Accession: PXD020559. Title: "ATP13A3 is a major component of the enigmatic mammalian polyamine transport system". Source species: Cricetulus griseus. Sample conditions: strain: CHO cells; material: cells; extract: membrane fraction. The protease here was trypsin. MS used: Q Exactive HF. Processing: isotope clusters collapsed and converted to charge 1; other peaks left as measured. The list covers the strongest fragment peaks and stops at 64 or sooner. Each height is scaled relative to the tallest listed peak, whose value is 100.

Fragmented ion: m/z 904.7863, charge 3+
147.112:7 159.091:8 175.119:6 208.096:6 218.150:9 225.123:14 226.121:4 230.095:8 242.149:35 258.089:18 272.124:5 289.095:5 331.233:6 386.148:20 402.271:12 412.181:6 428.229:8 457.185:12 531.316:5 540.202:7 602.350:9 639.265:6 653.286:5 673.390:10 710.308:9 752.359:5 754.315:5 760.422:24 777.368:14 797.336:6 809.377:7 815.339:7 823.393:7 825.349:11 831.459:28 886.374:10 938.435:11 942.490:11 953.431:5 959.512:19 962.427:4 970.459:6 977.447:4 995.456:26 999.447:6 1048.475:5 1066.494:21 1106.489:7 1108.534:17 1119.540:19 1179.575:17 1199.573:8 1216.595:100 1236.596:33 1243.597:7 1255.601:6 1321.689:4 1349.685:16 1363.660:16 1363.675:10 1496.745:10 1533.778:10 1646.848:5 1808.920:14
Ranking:
- IQWVDDTHAIGIFPC(+57.02)QASAAEALAK [99%]
Modified residues: carbamidomethylation on C15
Calculated mass: 2711.3377 Da
Error: -0.2 ppm
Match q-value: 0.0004
Precursor neutral mass: 2711.337 Da
Labelled peaks: 147.112: y1 | 159.091: imm W | 218.150: y2 | 225.123: b2-NH3 | 230.095: int. PC(+57.02)-CO | 242.149: b2 | 258.089: int. PC(+57.02) | 272.124: int. AAE | 289.095: int. C(+57.02)Q | 331.233: y3 | 386.148: int. PC(+57.02)Q | 402.271: y4 | 428.229: b3 | 457.185: int. PC(+57.02)QA | 531.316: y5 | 602.350: y6 | 673.390: y7 | 760.422: y8 | 831.459: y9 | 942.490: y10-NH3 | 959.512: y10 | 977.447: b8-H2O | 995.456: b8 | 1048.475: b9-H2O | 1066.494: b9 | 1119.540: y11 | 1179.575: b10 | 1199.573: y12-NH3 | 1216.595: y12 | 1236.596: b11 | 1321.689: a12 | 1349.685: b12 | 1363.675: y13 | 1496.745: b13 | 1533.778: y15 | 1646.848: y16